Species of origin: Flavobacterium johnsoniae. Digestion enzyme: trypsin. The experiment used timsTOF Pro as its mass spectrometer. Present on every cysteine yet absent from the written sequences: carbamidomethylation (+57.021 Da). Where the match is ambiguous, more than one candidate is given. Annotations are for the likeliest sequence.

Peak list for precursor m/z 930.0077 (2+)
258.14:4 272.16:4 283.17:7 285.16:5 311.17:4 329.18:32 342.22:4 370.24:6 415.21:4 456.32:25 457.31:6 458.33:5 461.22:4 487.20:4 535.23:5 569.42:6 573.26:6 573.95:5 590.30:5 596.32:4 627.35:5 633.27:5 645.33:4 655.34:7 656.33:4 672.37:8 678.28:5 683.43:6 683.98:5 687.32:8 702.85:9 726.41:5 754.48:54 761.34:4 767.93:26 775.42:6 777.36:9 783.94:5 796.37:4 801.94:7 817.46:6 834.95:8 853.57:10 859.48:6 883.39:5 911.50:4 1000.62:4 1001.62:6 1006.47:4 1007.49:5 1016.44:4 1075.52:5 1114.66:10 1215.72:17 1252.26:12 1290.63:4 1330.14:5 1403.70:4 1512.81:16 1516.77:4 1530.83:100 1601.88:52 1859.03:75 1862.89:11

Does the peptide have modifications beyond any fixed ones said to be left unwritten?
No, there is none to report.

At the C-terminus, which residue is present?
Lysine, symbol K.

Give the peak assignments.
258.14 [b3] | 272.16 [int(SIA)] | 285.16 [int(VAN)] | 311.17 [b4-H2O] | 329.18 [b4] | 456.32 [y4] | 683.43 [y6] | 754.48 [y7] | 853.57 [y8] | 1000.62 [y9] | 1006.47 [b10] | 1114.66 [y10] | 1215.72 [y11] | 1290.63 [b13] | 1403.70 [b14] | 1512.81 [y14-H2O] | 1530.83 [y14] | 1601.88 [y15]

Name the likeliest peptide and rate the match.
GSIAPSMTNFVANLPLVK (0.99)

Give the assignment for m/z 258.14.
You are looking at b3 at m/z 258.14, which corresponds to the first 3 residues (GSI), charge 1+.

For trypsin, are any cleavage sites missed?
The peptide contains none.